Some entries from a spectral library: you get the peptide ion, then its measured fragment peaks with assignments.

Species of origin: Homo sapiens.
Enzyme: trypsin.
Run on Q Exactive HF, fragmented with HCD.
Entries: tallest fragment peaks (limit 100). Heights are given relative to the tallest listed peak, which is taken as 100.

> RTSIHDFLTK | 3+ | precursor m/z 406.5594
86.097 ... 100.0 imm(L/I)
101.072 ... 9.9
105.067 ... 9.2
110.072 ... 30.4 imm(H)
113.595 ... 3.8
120.081 ... 17.4 imm(F)
129.103 ... 51.4 y1-H2O
130.087 ... 11.5 y1-NH3
136.076 ... 9.5
141.103 ... 9.3
147.112 ... 22.3 y1
158.092 ... 7.0
169.099 ... 6.8
173.129 ... 9.3
175.119 ... 28.6
181.063 ... 3.9
187.108 ... 27.8
199.070 ... 5.8
199.181 ... 22.8
215.101 ... 4.8
216.099 ... 8.6
227.069 ... 4.4
227.177 ... 6.1
232.140 ... 5.8
248.160 ... 5.3 y2
258.157 ... 8.0 b2
272.136 ... 6.5
272.171 ... 5.8
289.162 ... 45.4 b5-H2O++
292.698 ... 52.4
302.959 ... 27.6
303.213 ... 4.7
328.696 ... 5.1
355.683 ... 33.1 b6++
371.239 ... 9.5
380.706 ... 5.7 y6++
402.247 ... 25.3
415.221 ... 7.5
416.301 ... 19.1
429.217 ... 15.4 b7++
430.279 ... 10.7 a4
456.328 ... 6.1
458.272 ... 15.8 b4
483.267 ... 6.6
484.322 ... 18.0
485.333 ... 4.1
487.337 ... 16.4
489.278 ... 10.9
501.794 ... 25.6
518.271 ... 6.4
561.311 ... 6.5
583.360 ... 7.2
584.377 ... 8.0
585.338 ... 13.4
587.316 ... 22.0
604.307 ... 15.5
612.382 ... 6.9
623.343 ... 5.1 y5
633.301 ... 32.9
700.398 ... 5.5
727.411 ... 11.0
796.431 ... 6.3
814.445 ... 8.3
1064.621 ... 4.7
Certainty: high

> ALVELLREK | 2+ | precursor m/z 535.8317
75.933 ... 6.2
76.014 ... 6.0
76.130 ... 5.1
84.045 ... 6.5 imm(E-H2O)
84.082 ... 28.5 imm(K-NH3)
86.097 ... 68.6 imm(L/I)
87.325 ... 6.2
102.056 ... 7.6 imm(E)
110.072 ... 20.5
120.081 ... 28.5
123.697 ... 8.8
129.102 ... 28.2 y1-H2O
130.086 ... 10.3 y1-NH3
136.076 ... 14.2
147.113 ... 13.1 y1
149.045 ... 15.6
157.134 ... 100.0 a2
159.094 ... 6.5
164.691 ... 8.8
167.056 ... 8.9
175.119 ... 15.1
185.129 ... 94.6 b2
185.165 ... 9.7
186.135 ... 8.2
201.123 ... 11.8 internal VE-CO
221.085 ... 8.9
229.119 ... 16.7 internal VE
239.095 ... 9.9
281.051 ... 23.8
284.195 ... 14.2 b3
299.062 ... 37.9
302.965 ... 34.9
385.235 ... 6.9 y6-H2O++
413.238 ... 7.7 b4
415.035 ... 18.0
432.254 ... 9.1 y3
443.772 ... 50.1 y7++
500.313 ... 14.0 y8++
545.338 ... 22.1 y4
592.373 ... 6.6
658.429 ... 34.3 y5
758.438 ... 6.4
769.453 ... 8.4 y6-H2O
787.467 ... 79.0 y6
886.536 ... 53.0 y7
1075.443 ... 6.4
Certainty: high

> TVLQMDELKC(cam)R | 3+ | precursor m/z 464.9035
101.072 ... 12.4 imm(Q)
110.072 ... 9.0
110.797 ... 7.1
120.081 ... 13.3
129.102 ... 76.3
130.087 ... 8.8
131.118 ... 14.2
132.350 ... 6.6
173.129 ... 100.0 a2
175.119 ... 15.1 y1
176.019 ... 13.7
201.124 ... 21.0 b2
217.896 ... 13.0
217.921 ... 23.3
223.064 ... 10.2
225.123 ... 9.4
242.150 ... 26.0
261.764 ... 7.5
302.952 ... 30.9
343.017 ... 7.9
361.026 ... 27.0
388.231 ... 7.4
411.567 ... 7.5
431.087 ... 16.1
458.305 ... 10.9
476.222 ... 10.0 y7++
531.244 ... 12.4 y8-H2O++
531.745 ... 26.9 y8-NH3++
536.477 ... 7.4
540.251 ... 12.4 y8++
574.339 ... 10.9
579.282 ... 9.2
596.796 ... 19.1 y9++
686.421 ... 28.5
799.500 ... 19.3
820.403 ... 8.7 y6
948.542 ... 8.4
951.428 ... 33.8 y7
952.445 ... 13.0
Certainty: high

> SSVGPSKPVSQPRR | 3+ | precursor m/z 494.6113
105.161 ... 5.5
110.072 ... 19.6
129.103 ... 79.5
136.076 ... 56.3
136.087 ... 8.6
140.071 ... 19.5
141.987 ... 6.1
147.076 ... 9.7 a2
159.078 ... 5.5
160.043 ... 6.3
163.958 ... 5.6
175.071 ... 16.0 b2
175.119 ... 24.2 y1
185.092 ... 9.1
189.088 ... 6.5
193.097 ... 28.5
195.076 ... 8.5
210.026 ... 12.2
216.135 ... 10.3
235.144 ... 8.6
252.037 ... 8.6
256.129 ... 13.0 b3-H2O
302.960 ... 34.6
318.173 ... 6.0
342.195 ... 11.8
384.559 ... 16.2
403.566 ... 44.2 y11+++
403.844 ... 7.0
420.247 ... 13.2 y7++
430.243 ... 11.5
436.588 ... 19.4 y12+++
465.936 ... 8.5
467.232 ... 6.6
484.293 ... 8.9 y8++
487.262 ... 30.8
488.943 ... 8.6
505.238 ... 8.4
562.729 ... 6.8
576.336 ... 52.0 y10++
579.284 ... 8.1
579.793 ... 8.1
596.341 ... 9.2 internal PSKPVS
604.056 ... 12.1
604.310 ... 10.7
604.556 ... 12.7
604.848 ... 100.0 y11++
629.081 ... 10.1
636.310 ... 7.2
636.801 ... 8.9
643.358 ... 8.9 y5
654.381 ... 18.9 y12++
671.349 ... 20.0
683.388 ... 54.9
684.383 ... 19.8
704.367 ... 7.5
799.438 ... 16.9
800.432 ... 7.9
823.467 ... 8.7
1177.798 ... 7.1
1332.968 ... 6.0
Certainty: high